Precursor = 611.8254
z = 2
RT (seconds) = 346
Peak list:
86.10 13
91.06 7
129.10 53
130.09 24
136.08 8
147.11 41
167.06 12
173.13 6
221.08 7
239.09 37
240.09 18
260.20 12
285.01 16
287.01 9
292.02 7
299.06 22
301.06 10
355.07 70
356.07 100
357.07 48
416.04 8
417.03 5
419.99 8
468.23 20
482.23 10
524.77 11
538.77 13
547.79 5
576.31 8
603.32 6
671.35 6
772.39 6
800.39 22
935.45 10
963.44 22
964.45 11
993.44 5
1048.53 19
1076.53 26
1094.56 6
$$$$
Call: AGKEREEYLK
Match probability: 0.99
Molecular formula: C53H87N15O18; Calculated mass: 1221.6354 Da; Error: +0.7 ppm; Bond coverage: 6 of 9; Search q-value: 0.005; From protein: 5-methyltetrahydropteroyltriglutamate--homocysteine S-methyltransferase (ASPBRDRAFT_31046, A0A1L9UI03); Position in protein: 628-637; Neutral mass: 1221.636 Da; Order not fixed by the main ion series: K3-E6
Fragment matches: 86.10 [immonium L/I]; 129.10 [y_1-H2O+]; 130.09 [y_1-NH3+]; 136.08 [immonium Y]; 147.11 [y_1+]; 260.20 [y_2+]; 482.23 [b_8++]; 538.77 [b_9++]; 547.79 [y_8++]; 576.31 [y_9++]; 603.32 [p-NH3++]; 671.35 [b_6+]; 772.39 [a_7+]; 800.39 [b_7+]; 935.45 [a_8+]; 963.44 [b_8+]; 1048.53 [a_9+]; 1076.53 [b_9+]; 1094.56 [y_8+]

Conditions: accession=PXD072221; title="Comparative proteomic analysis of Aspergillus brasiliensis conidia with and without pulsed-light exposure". Sampled organism(s): Aspergillus brasiliensis CBS 101740. The proteins had been digested by trypsin. Run on Q Exactive HF.